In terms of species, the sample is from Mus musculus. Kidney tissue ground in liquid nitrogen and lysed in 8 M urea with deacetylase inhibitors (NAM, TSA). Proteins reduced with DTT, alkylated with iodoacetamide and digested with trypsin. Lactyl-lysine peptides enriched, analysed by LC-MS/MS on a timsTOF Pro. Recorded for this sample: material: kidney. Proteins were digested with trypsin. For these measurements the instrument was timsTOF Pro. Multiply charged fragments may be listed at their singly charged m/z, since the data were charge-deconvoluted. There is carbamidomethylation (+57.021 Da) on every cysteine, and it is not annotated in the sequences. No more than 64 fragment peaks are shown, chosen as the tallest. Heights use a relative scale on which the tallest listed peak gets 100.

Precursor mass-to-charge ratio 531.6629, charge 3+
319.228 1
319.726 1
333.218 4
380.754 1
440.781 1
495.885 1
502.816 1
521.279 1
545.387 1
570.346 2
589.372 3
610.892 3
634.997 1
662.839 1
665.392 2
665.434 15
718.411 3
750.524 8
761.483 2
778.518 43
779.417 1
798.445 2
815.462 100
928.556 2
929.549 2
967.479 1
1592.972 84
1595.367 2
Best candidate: KKPTPIIPEK(hib)TVR (40%); alternatively other (60%)
Interpreted peaks:
333.22 b6++
380.75 b7-H2O++
502.82 b9++
589.37 y4+
665.43 b6+
718.41 y5+
750.52 a7+
761.48 b7-NH3+
778.52 b7+
798.45 y6-NH3+
815.46 y6+
928.56 y7+
1592.97 prec+